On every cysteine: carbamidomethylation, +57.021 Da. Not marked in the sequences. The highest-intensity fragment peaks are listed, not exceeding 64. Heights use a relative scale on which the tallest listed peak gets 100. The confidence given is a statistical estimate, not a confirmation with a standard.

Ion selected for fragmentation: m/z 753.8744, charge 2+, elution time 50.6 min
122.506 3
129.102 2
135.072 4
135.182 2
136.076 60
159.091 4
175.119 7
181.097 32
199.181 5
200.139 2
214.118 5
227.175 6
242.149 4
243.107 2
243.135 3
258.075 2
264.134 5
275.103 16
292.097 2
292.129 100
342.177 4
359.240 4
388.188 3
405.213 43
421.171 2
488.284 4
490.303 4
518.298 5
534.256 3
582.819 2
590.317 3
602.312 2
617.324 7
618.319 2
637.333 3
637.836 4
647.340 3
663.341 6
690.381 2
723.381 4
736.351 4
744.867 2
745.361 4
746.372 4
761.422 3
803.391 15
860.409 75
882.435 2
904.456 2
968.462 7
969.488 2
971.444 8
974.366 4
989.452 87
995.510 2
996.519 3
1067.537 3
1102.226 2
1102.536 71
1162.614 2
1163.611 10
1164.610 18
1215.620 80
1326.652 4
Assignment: YQLLEGGEEEALR, 99%
Modifications: none
Formula: C65H103N17O24
Calculated mass: 1505.7362 Da
Precursor error: -1.3 ppm
Matched intensity: 80%
Protein: Unconventional myosin-Ic (Myo1c, Q63355)
Location: 222-234
Taxon: Rattus norvegicus
Measured neutral mass: 1505.734 Da
Peaks accounted for: imm. Y 136.076; y1 175.119; internal LL-CO 199.181; internal LL 227.175; internal QL 242.149; internal LE 243.135; a2 264.134; b2-NH3 275.103; b2 292.129; y3 359.240; b3-NH3 388.188; b3 405.213; y4 488.284; a4 490.303; b4 518.298; y5 617.324; b5 647.340; y12-H2O^2+ 663.341; p-H2O^2+ 744.867; p-NH3^2+ 745.361; y6 746.372; y7 803.391; y8 860.409; y9-H2O 971.444; y9 989.452; y10 1102.536; y11 1215.620; y12-NH3 1326.652

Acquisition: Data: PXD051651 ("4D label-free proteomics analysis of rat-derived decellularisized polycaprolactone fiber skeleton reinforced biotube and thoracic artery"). This one is from Rattus norvegicus. Recorded for this sample: material: decellularized polycaprolactone fiber reinforced biotube. Digestion of the proteins employed trypsin. Measured on Orbitrap Fusion (HCD).